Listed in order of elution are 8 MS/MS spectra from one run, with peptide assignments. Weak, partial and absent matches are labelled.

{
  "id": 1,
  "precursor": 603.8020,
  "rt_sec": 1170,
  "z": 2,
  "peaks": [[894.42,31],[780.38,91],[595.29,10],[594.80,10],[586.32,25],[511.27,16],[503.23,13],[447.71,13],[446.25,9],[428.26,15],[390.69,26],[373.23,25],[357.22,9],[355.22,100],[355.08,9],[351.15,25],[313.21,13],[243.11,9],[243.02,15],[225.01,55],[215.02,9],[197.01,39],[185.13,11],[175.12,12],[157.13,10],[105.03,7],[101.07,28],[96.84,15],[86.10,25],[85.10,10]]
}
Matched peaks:
86.10 → Imm-L/I
101.07 → Imm-Q
157.13 → a2
175.12 → y1
185.13 → b2
390.69 → y7++
447.71 → y8++
503.23 → y9-NH3++
511.27 → y4
594.80 → precursor-H2O++
595.29 → precursor-NH3++
780.38 → y7
894.42 → y8
Possible peptides:
  LAQNPGDHQAR (fairly high, 90%)
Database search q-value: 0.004; Order taken from the database: L1-A2, P5-D7, H8-A10

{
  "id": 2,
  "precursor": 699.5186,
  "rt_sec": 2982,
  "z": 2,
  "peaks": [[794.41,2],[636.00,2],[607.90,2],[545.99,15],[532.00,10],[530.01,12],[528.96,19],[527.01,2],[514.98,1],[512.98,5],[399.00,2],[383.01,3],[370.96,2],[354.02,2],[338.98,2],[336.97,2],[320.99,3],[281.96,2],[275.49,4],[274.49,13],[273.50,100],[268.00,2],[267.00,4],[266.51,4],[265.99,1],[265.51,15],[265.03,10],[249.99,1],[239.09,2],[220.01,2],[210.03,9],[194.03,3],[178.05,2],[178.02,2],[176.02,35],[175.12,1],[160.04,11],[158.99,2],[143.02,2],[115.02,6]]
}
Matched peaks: no ion series assigned
Possible peptides: unknown

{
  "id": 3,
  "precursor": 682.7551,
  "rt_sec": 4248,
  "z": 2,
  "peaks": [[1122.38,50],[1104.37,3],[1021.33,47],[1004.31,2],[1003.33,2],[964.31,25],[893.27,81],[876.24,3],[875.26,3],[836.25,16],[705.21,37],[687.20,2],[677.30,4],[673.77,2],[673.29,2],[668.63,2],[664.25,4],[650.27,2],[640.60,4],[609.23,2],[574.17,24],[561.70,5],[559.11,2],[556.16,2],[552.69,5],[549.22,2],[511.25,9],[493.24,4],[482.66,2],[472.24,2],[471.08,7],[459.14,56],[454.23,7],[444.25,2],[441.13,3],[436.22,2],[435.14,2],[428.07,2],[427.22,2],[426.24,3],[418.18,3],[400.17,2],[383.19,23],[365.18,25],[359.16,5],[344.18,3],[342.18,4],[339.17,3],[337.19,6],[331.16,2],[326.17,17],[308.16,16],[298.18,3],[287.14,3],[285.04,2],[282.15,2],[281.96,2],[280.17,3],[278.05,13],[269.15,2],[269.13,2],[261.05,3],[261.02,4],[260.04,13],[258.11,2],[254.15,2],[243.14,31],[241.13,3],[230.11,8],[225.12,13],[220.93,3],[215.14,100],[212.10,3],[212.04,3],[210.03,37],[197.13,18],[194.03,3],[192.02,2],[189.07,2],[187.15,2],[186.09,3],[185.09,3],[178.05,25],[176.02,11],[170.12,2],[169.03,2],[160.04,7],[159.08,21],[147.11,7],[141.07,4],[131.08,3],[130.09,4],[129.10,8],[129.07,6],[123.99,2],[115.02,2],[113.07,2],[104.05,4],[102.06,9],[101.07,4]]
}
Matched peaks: no ion series assigned
Possible peptides: unidentified

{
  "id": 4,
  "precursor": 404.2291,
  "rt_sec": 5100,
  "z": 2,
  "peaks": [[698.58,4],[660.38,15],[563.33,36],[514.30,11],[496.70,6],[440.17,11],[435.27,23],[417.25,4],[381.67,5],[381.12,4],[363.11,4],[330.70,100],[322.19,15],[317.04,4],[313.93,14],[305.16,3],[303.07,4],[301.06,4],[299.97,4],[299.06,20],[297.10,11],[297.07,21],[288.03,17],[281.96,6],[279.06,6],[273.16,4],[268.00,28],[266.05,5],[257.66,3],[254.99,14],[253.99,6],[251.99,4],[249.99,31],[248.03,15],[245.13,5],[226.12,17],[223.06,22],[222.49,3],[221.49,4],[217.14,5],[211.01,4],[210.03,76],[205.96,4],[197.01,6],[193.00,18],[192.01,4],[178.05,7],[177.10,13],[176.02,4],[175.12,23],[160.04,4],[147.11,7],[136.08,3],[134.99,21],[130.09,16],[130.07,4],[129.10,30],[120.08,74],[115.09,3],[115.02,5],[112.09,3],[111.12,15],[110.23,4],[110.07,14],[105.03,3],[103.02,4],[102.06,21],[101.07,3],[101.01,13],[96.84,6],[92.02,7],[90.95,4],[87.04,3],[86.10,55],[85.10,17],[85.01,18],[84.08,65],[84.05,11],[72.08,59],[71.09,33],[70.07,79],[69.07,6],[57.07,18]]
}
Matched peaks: no ion series assigned
Possible peptides: no reliable match

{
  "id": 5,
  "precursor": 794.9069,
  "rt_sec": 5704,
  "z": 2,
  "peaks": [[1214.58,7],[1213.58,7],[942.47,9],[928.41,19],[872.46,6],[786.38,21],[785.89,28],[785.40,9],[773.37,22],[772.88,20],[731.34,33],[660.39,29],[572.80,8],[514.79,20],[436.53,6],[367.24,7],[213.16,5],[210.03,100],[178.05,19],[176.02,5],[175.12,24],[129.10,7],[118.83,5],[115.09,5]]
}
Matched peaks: no ion series assigned
Possible peptides: none found

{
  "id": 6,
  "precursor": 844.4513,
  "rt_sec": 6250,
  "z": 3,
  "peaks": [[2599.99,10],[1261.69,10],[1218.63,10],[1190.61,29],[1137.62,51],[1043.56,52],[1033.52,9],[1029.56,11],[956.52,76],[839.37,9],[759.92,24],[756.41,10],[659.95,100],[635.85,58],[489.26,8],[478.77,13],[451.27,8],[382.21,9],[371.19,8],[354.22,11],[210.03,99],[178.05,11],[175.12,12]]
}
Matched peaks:
175.12 → y1
451.27 → b4
478.77 → y10++
635.85 → b13++
956.52 → y10
1043.56 → y11
Possible peptides:
  TVIHPAQIGPANAAFSPSAAALAEAR (low, 60%)

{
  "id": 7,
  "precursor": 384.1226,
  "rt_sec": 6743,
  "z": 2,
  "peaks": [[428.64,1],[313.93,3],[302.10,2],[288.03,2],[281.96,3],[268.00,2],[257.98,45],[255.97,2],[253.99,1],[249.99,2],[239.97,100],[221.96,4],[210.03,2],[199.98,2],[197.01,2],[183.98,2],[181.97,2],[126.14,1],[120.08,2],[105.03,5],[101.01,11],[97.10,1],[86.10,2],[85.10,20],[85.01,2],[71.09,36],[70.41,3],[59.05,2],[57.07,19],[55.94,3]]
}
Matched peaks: no ion series assigned
Possible peptides: no confident match

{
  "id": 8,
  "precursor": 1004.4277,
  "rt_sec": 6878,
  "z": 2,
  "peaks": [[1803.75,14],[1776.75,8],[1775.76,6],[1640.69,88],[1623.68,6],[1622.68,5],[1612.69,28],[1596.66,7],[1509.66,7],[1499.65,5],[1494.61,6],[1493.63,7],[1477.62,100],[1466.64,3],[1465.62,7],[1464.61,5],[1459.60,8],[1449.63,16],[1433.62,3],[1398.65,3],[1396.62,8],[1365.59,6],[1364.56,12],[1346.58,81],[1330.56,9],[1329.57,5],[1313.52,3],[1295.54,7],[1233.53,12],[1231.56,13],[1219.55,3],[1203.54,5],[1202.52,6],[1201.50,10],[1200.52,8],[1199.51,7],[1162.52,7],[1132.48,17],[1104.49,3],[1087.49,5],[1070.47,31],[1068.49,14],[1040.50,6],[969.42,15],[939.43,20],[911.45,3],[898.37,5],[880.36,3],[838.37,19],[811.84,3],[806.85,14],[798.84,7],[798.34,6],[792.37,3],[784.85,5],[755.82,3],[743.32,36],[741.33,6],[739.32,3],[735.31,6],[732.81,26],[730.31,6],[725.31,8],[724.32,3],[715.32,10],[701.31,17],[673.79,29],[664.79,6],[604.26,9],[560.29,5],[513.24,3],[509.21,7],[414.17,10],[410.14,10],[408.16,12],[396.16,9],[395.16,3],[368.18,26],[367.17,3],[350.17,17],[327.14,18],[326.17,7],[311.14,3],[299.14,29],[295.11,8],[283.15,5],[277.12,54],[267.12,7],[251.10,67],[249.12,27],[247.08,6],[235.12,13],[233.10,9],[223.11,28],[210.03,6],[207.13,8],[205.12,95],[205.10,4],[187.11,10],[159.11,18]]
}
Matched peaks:
187.11 → y2-H2O
205.12 → y2
207.13 → internal PH-CO
223.11 → internal YS-CO
233.10 → internal MT
235.12 → internal PH
247.08 → internal DM
249.12 → a2
251.10 → internal YS
267.12 → internal MY-CO
277.12 → b2
295.11 → internal MY
299.14 → internal YY-CO
326.17 → internal PVE
327.14 → internal YY
350.17 → y3-H2O
368.18 → y3
396.16 → internal YYS-H2O
408.16 → b3
410.14 → internal YDM
414.17 → internal YYS
509.21 → b4
513.24 → y4-H2O
560.29 → internal PHPVE
604.26 → internal PVEYD
664.79 → b11-H2O++
673.79 → b11++
715.32 → a6
725.31 → b6-H2O
730.31 → b12-H2O++
739.32 → b12++
741.33 → y12-H2O++
743.32 → b6
811.84 → b13-H2O++
911.45 → a8
939.43 → b8
1068.49 → b9
1231.56 → b10
1346.58 → b11
1449.63 → a12
1459.60 → b12-H2O
1477.62 → b12
1499.65 → y12
1612.69 → a13
1622.68 → b13-H2O
1623.68 → b13-H2O 13C
1640.69 → b13
1775.76 → a14
1776.75 → a14 13C
1803.75 → b14
Possible peptides:
  FEMTPHPVEYDMYYSV (high, 98%)
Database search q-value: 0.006; Order taken from the database: F1-E2, P5-H6, P7-V8, S15-V16

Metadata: Enzymatic digestion was performed using trypsin. The measurements were made on Q Exactive.